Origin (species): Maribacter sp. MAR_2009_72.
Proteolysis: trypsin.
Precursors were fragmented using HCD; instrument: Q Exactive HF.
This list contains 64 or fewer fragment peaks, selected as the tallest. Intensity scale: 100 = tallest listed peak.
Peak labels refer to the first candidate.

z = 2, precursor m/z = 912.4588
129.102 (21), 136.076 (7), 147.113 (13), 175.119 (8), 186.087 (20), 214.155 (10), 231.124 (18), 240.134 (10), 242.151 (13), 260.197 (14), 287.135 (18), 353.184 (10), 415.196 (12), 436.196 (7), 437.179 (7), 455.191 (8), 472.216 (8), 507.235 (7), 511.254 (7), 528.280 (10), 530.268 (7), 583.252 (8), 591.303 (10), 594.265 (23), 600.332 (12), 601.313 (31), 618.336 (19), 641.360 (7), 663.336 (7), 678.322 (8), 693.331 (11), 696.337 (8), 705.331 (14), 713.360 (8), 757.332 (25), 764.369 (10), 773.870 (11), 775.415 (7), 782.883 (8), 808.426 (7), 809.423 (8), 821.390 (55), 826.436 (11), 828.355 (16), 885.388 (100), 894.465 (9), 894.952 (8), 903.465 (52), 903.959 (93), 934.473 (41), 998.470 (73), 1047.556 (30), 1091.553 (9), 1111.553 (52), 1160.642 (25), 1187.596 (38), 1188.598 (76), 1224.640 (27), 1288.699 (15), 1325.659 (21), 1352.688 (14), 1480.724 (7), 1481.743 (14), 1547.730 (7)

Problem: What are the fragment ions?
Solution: [(175.119, "y(1)"), (436.196, "y(3)"), (507.235, "y(4)"), (594.265, "y(5)"), (757.332, "y(6)"), (885.388, "y(8)"), (998.470, "y(9)"), (1111.553, "y(10)"), (1224.640, "y(11)"), (1352.688, "y(12)"), (186.087, "b(2)"), (287.135, "b(3)"), (472.216, "b(5)"), (713.360, "b(7)"), (826.436, "b(8)"), (530.268, "y(5)-CH4SO"), (693.331, "y(6)-CH4SO"), (764.369, "y(7)-CH4SO"), (821.390, "y(8)-CH4SO"), (934.473, "y(9)-CH4SO"), (1047.556, "y(10)-CH4SO"), (1160.642, "y(11)-CH4SO"), (1288.699, "y(12)-CH4SO"), (455.191, "b(5)-NH3"), (583.252, "b(6)-NH3"), (696.337, "b(7)-NH3"), (808.426, "b(8)-H2O"), (809.423, "b(8)-NH3"), (214.155, "int. QL-CO"), (242.151, "int. QL"), (415.196, "int. QTGQ"), (136.076, "Imm-Y")]

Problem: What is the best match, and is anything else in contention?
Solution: GQTGQQLLLGAYSAM(ox)NR
Chance of being right: 99%
Close rivals: none in contention

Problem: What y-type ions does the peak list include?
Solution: y1, y3, y4, y5, y6, y8, y9, y10, y11 and y12.